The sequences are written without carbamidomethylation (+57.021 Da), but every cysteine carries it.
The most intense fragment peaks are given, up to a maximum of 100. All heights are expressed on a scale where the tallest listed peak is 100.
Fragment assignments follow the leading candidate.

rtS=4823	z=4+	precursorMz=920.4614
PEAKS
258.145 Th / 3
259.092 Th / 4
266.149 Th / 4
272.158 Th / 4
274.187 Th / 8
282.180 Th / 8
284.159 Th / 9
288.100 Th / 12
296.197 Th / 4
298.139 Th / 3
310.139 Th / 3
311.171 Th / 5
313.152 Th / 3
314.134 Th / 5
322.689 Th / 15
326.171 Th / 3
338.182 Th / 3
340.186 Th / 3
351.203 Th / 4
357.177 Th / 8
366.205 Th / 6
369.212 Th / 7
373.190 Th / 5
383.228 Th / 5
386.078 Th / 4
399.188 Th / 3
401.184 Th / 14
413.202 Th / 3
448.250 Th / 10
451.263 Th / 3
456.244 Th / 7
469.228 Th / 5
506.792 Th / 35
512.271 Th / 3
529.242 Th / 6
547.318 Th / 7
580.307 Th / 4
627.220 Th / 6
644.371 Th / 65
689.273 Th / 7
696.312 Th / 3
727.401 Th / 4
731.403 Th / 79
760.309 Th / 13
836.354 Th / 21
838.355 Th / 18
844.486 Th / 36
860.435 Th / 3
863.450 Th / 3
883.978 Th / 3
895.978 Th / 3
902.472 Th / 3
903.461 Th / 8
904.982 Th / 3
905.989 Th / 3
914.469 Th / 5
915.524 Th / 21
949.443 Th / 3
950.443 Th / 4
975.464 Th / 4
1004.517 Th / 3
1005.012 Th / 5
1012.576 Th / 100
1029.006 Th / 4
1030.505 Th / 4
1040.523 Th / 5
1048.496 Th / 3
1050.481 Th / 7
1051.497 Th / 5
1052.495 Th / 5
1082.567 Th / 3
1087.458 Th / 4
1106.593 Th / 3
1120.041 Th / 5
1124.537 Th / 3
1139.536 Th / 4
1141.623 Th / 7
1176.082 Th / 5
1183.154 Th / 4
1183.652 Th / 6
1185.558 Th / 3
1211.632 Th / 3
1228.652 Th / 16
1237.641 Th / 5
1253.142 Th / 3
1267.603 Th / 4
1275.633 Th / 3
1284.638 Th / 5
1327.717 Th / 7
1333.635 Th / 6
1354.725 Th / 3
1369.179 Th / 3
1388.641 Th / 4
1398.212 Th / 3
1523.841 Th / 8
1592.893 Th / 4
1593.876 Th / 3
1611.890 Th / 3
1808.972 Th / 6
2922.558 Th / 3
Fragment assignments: y2 +VR at 274.187 | y4 +SS at 448.250 | y5 +V at 547.318 | y6 +P at 644.371 | y6 2+ at 322.689 | y7 +S at 731.403 | y7 2+ at 366.205 | y8 +I at 844.486 | y9 +A at 915.524 | y10 +P at 1012.576 | y10 2+ at 506.792 | y11 +E at 1141.623 | y12 +S at 1228.652 | y13 +V at 1327.717 | y15 +PV at 1523.841 | y23 2+ at 1183.154 | b3 +AM[Oxidation]S[Phospho] at 386.078 | b5 +LQ at 627.220 | b24 2+ at 1333.635 | y12-NH3 at 1211.632 | b3-H3PO4 at 288.100 | b4-H3PO4 at 401.184 | b5-H3PO4 at 529.242 | b6-H3PO4 at 689.273 | b7-H3PO4 at 760.309 | b10-H3PO4 at 1087.458 | b19-H3PO4 2+ at 1029.006 | b24-H3PO4 2+ at 1284.638 | int(EK) at 258.145 | int(SPV-H2O) at 266.149 | int(AIS) at 272.158 | int(PAI) at 282.180 | int(SPV) at 284.159 | int(PVV) at 296.197 | int(EPA) at 298.139 | int(SEP) at 314.134 | int(PAIS) at 369.212 | int(SPVV) at 383.228 | int(APTE) at 399.188 | int(PLSD) at 413.202 | int(PTEK) at 456.244 | int(PVVSE) at 512.271 | y23 2+ M+1 at 1183.652
Sequence: AM[Oxidation]S[Phospho]LQCAPTEKPLSDTIKSPVVSEPAISPVSSVR picked at isotope +1
Match probability: 0.99
Monoisotopic mass: 3676.8093 Da
Share of listed intensity explained: 69%
Bonds covered: 15 of 33
Protein: Neurofilament protein (NF220, Q25388)
Location: 671-704
Measured neutral mass: 3677.816 Da (M+1 peak)

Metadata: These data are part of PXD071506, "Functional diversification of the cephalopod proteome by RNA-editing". The study covers Homo sapiens and Doryteuthis pealeii. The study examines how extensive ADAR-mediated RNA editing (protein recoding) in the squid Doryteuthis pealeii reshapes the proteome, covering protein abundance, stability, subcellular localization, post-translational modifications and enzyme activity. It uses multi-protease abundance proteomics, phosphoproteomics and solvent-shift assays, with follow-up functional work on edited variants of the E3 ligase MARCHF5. Cleaved with trypsin. Acquisition: HCD on Orbitrap Exploris 480.